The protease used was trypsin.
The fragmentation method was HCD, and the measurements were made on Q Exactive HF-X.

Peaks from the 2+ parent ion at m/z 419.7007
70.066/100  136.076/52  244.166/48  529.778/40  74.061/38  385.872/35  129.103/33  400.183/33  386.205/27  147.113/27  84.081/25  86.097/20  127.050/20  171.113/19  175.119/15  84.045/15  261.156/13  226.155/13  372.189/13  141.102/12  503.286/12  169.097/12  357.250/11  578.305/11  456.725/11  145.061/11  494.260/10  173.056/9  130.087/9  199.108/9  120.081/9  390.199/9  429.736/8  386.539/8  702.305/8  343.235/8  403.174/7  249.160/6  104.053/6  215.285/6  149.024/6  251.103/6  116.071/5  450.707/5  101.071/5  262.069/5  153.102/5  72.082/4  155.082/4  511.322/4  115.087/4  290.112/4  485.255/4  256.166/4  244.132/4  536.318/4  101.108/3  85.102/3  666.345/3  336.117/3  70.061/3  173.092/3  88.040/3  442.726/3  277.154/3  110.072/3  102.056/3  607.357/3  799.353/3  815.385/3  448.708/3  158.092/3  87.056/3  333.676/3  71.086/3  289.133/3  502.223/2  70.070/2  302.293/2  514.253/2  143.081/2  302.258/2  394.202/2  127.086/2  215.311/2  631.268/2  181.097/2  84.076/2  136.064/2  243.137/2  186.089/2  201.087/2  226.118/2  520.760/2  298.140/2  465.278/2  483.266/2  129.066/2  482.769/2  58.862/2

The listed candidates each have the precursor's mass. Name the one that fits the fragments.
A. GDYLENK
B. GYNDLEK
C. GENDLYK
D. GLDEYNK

A (GDYLENK).

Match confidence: 98%
Ion assignments: immonium E-H2O = 84.045, immonium K-NH3 = 84.081, immonium L/I = 86.097, immonium N = 87.056, immonium D = 88.040, immonium K = 101.108, immonium E = 102.056, y1-H2O = 129.103, y1-NH3 = 130.087, immonium Y = 136.076, a2 = 145.061, y1 = 147.113, b2 = 173.056, y4-H2O^2 = 243.137, y2-NH3 = 244.132, y2 = 261.156, y5^2 = 333.676, b3 = 336.117, y3-H2O = 372.189, y3 = 390.199, y4 = 503.286, y5 = 666.345